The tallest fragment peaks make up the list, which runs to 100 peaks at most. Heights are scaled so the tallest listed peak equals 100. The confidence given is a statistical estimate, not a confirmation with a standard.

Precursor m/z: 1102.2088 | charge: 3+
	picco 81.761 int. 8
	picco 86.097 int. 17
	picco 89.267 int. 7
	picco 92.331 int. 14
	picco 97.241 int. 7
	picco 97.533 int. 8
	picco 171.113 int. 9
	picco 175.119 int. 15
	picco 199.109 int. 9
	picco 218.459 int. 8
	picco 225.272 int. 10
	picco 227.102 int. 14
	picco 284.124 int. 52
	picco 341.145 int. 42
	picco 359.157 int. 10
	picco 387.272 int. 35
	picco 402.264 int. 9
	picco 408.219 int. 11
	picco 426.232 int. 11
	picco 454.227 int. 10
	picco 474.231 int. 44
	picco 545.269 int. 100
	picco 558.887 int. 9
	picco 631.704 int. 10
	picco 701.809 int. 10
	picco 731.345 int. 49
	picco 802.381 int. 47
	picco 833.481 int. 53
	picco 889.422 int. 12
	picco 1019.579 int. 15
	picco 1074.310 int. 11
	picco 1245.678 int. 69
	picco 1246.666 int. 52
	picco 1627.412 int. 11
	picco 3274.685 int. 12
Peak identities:
ion	m/z
immonium L/I	86.097
int(GL)	171.113
y1	175.119
int(EP)	227.102
int(PAD)	284.124
int(PADG)	341.145
y3	387.272
int(PADGL)	454.227
b3	474.231
b4	545.269
b5	731.345
b6	802.381
y7	833.481
b7	889.422
y9	1019.579
y11	1245.678
Matches:
1. [iTRAQ4plex]-EEAAWASSSAGNPADGLATEPESVFALDVLR, 0.90
Elemental formula: C141[13C]3H222N37[15N]O51 | Monoisotopic mass: 3303.6017 Da | Bonds covered: 10 of 30

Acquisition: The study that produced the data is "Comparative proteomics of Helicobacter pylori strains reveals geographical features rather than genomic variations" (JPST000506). Sample details: organism: Helicobacter pylori. Protease: trypsin.